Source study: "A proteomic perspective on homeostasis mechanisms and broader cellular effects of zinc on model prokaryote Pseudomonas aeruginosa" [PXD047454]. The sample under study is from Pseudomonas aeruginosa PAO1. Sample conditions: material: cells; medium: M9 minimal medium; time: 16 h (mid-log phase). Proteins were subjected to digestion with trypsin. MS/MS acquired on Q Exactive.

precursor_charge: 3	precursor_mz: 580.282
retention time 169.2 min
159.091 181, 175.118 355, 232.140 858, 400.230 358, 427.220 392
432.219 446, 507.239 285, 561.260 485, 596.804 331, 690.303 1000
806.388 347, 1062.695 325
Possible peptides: {"TPDLLFQYAEEAEGR": 0.90}
Modified residues: none
Chemical formula: C77H115N19O27
Explained intensity: 66%
Cleavages seen: 6 of 14
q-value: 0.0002
Protein match: N5-carboxyaminoimidazole ribonucleotide mutase (purE, P72157)
Precursor neutral mass: 1737.824 Da
Annotated peaks: 175.118 = y1, 232.140 = y2, 432.219 = y4, 561.260 = y5, 690.303 = y6, 427.220 = b4